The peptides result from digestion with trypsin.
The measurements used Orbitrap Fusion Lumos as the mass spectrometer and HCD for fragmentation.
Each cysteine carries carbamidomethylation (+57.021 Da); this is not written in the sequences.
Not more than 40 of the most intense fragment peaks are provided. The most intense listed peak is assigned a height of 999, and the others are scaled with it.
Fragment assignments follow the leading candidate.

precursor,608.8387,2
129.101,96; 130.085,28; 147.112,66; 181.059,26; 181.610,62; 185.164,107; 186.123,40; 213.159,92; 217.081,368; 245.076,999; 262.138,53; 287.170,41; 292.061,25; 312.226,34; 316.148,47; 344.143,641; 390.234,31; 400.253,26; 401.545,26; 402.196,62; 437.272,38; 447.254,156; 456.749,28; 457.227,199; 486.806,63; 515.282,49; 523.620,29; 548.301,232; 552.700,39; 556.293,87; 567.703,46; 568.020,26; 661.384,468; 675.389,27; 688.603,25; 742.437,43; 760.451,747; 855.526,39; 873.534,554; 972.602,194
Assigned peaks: [(129.101, "y1-H2O+"), (130.085, "y1-NH3+"), (147.112, "y1+"), (185.164, "int VI-CO"), (186.123, "int GK"), (213.159, "int VI"), (217.081, "a2+"), (245.076, "b2+"), (262.138, "y2+"), (287.170, "int TGK"), (312.226, "int VIV"), (316.148, "a3+"), (344.143, "b3+"), (390.234, "y3+"), (400.253, "int LTGK"), (402.196, "int TGKD"), (437.272, "y8++"), (447.254, "y4+"), (457.227, "b4+"), (486.806, "y9++"), (548.301, "y5+"), (556.293, "b5+"), (661.384, "y6+"), (742.437, "y7-H2O+"), (760.451, "y7+"), (855.526, "y8-H2O+"), (873.534, "y8+"), (972.602, "y9+")]
Suggested sequence: DEVIVLTGKDK
Confidence: high
Modifications: none
Formula: C53H93N13O19
Monoisotopic mass: 1215.6711 Da
Mass error: -6.8 ppm
Share of listed intensity explained: 93%
Cleavage: one end was not made by the enzyme